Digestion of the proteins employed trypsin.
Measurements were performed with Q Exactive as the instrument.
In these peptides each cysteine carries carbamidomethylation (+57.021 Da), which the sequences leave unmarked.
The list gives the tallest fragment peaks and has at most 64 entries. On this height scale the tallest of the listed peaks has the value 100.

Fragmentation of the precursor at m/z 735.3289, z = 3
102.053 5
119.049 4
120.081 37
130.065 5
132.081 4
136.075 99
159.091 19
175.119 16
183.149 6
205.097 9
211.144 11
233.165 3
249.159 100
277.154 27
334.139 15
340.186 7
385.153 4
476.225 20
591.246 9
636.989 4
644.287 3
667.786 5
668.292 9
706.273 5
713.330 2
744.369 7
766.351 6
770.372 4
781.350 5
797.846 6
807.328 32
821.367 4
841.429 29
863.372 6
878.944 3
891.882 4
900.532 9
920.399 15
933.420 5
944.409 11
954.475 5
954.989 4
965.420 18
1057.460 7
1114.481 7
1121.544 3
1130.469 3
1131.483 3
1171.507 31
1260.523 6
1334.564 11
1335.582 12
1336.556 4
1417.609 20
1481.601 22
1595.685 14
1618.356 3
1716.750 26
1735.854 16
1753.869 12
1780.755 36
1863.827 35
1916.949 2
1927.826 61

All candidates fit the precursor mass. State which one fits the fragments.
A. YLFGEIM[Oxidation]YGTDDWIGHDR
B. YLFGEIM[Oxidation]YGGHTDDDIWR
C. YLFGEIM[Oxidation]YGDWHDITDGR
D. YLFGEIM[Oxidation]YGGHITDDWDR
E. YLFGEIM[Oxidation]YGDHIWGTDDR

Choose D, YLFGEIM[Oxidation]YGGHITDDWDR. Count the b and y ions that match: 10 for A, 12 for B, 10 for C, 16 for D and 11 for E.

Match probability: 99%
Assigned peaks:
- immonium E, 102.053
- immonium F, 120.081
- immonium Y, 136.075
- immonium W, 159.091
- y1, 175.119
- internal FG, 205.097
- a2, 249.159
- b2, 277.154
- internal FGE, 334.139
- y3, 476.225
- y4, 591.246
- y11++, 667.786
- y5, 706.273
- y13++, 797.846
- y6, 807.328
- y7, 920.399
- y8, 1057.460
- y9, 1114.481
- y10, 1171.507
- y11, 1334.564
- y12-CH4SO, 1417.609
- y12, 1481.601
- b14-H2O, 1595.685
- y15-CH4SO, 1716.750
- y15, 1780.755
- y16-CH4SO, 1863.827
- y16, 1927.826